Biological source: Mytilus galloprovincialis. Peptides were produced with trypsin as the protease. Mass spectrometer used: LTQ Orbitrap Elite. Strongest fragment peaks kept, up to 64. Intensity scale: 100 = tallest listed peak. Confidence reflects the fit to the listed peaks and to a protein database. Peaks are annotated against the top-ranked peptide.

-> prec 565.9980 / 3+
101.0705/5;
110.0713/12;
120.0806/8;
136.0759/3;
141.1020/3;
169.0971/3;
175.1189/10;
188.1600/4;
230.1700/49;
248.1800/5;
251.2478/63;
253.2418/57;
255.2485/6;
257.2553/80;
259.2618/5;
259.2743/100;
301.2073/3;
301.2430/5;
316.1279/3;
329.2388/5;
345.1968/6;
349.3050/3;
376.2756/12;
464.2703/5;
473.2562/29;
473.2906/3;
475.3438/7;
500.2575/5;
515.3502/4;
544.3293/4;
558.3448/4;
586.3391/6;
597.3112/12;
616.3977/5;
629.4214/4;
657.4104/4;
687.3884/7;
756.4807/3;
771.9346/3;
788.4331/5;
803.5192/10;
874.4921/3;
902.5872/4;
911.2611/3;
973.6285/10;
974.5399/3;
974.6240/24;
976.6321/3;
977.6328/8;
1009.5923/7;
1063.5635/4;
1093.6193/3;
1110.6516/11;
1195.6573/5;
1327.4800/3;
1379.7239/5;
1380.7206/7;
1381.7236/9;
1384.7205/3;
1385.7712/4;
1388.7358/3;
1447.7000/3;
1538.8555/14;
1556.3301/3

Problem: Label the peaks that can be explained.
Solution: y1 (175.1189) | y6 (1009.5923) | y7 (1110.6516) | b1 (345.1968) | b2 (473.2562) | b3 (586.3391) | b4 (687.3884) | b5 (788.4331) | b7 (1063.5635) | y2-17 (515.3502) | y3-17 (616.3977) | y7-17 (1093.6193) | a3 (558.3448) | imm Q (101.0705) | imm F (120.0806) | tag ion (230.1700)

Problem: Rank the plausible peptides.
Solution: [TMT6plex]-DQITTQFTK[TMT6plex]R
Est. probability: 99%

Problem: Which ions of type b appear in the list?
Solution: b1, b2, b3, b4, b5 and b7.

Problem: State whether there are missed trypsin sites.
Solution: 1 missed, following K9.

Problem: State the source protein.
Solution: Calcyclin-binding protein (MGAL_10B089095, A0A8B6CEY4), residues 101 to 110; it is shared, with other genes numbering 1.

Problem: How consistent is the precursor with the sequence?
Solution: The m/z should be 565.9980 in theory, so the error is 0.0 ppm.